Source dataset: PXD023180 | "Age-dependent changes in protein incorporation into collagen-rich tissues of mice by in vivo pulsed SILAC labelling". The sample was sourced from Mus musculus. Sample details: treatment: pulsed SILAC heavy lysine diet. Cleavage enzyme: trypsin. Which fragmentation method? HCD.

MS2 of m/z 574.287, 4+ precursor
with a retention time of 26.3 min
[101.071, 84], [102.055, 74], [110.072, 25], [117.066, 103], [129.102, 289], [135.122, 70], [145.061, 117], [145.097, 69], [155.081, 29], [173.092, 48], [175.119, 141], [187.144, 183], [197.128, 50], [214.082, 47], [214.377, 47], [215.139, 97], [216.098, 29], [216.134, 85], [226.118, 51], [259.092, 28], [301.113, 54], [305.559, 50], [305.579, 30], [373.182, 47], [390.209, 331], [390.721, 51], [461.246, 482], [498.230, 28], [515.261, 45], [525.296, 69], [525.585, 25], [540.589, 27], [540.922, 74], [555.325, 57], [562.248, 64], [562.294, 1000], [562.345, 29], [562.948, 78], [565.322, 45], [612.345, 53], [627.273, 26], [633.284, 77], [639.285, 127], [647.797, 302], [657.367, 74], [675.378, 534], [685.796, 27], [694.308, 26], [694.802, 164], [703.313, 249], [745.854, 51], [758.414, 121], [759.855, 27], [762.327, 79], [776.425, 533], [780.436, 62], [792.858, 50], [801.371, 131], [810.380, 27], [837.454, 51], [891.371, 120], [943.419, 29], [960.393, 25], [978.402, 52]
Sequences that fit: {"GSSSKDAEESKGNQLTLTASQR": "almost certain, 99%"}
Molecular formula: C91H156N30O39
Monoisotopic mass: 2293.1146 Da
Share of listed intensity explained: 76%
Backbone bonds with an ion: 14 of 21
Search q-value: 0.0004
Order not shown by the fragments: G1-S2, S3-D6, K11-N13, S20-Q21
Fragment ions: 562.294 y5+, 675.378 y6+, 776.425 y7+, 461.246 y4+, 390.209 y3+, 703.313 b14++, 187.144 int LT-CO, 694.802 b14-NH3++, 175.119 y1+, 801.371 b16-H2O++, 639.285 b13++, 758.414 y7-H2O+, 891.371 b9+, 145.061 b2+, 117.066 a2+, 215.139 int LT, 216.134 int SK, 101.071 Imm-Q, 762.327 b8+, 633.284 b7+, 102.055 Imm-E, 657.367 y6-H2O+, 145.097 int TA-CO, 562.248 b6+, 301.113 b4-H2O+, 978.402 b10+, 197.128 int LT-H2O, 173.092 int TA, 373.182 y3-NH3+, 214.082 b3-H2O+, 155.081 int TA-H2O, 216.098 int SQ, 259.092 int EE, 540.589 b16+++, 759.855 b15++, 810.380 b16++, 694.308 b14-H2O++, 960.393 b10-H2O+